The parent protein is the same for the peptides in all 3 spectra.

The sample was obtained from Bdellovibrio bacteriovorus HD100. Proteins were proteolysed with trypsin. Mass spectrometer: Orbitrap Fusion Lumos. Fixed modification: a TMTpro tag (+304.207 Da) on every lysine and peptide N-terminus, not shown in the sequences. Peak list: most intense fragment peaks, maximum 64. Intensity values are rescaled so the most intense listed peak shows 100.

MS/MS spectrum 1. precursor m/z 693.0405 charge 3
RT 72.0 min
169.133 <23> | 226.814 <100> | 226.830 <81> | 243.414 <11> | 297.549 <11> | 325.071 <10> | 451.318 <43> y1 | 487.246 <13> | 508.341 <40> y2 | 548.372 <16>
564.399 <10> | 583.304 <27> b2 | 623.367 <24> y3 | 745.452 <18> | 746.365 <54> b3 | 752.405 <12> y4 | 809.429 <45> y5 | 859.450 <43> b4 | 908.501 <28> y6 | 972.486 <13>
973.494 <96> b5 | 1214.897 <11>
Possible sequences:
#1 YDYLNPVVGEDGK (99%)

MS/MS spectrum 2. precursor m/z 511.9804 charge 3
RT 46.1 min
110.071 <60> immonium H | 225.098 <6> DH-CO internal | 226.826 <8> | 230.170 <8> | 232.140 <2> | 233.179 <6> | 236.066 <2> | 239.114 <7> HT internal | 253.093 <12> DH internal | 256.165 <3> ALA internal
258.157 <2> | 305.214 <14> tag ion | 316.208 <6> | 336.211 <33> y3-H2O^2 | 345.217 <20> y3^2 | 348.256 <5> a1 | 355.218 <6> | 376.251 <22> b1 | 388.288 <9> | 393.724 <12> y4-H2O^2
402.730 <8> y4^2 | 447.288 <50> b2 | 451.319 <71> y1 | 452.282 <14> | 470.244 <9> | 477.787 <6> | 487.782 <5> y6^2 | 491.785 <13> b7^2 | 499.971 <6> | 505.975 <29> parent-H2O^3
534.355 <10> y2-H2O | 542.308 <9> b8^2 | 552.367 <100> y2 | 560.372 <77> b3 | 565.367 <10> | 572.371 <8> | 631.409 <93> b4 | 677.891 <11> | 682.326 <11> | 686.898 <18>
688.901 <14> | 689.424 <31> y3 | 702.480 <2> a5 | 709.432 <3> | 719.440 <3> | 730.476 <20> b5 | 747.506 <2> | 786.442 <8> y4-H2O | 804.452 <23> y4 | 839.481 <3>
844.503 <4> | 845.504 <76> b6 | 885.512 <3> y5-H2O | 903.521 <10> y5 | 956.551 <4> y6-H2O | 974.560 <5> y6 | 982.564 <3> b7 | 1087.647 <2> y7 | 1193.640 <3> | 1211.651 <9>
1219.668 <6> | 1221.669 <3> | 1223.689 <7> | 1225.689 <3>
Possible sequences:
#1 AALAVDHTK (99%)

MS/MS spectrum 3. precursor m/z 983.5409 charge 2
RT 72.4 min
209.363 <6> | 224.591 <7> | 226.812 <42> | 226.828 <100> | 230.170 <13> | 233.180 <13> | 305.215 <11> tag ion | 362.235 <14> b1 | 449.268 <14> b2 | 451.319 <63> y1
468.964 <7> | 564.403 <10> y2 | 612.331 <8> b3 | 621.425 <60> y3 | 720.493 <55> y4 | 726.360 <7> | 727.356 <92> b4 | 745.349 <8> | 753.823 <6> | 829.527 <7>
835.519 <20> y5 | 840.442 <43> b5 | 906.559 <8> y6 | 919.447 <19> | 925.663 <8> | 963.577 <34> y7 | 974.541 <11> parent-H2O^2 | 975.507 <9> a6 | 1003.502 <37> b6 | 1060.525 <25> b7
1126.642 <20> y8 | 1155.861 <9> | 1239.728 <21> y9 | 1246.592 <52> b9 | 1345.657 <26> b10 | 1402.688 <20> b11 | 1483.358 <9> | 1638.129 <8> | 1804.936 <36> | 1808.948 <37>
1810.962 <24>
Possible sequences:
#1 GSYDLYGADVGLK (99%)

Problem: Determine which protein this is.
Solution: Porin domain-containing protein (Bd1015, Q6MP51).

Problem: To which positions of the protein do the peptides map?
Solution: GSYDLYGADVGLK (207-219), YDYLNPVVGEDGK (292-304), AALAVDHTK (323-331).

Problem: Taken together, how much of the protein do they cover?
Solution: Of the 354 residues in the protein, the peptides cover 35, or 10%.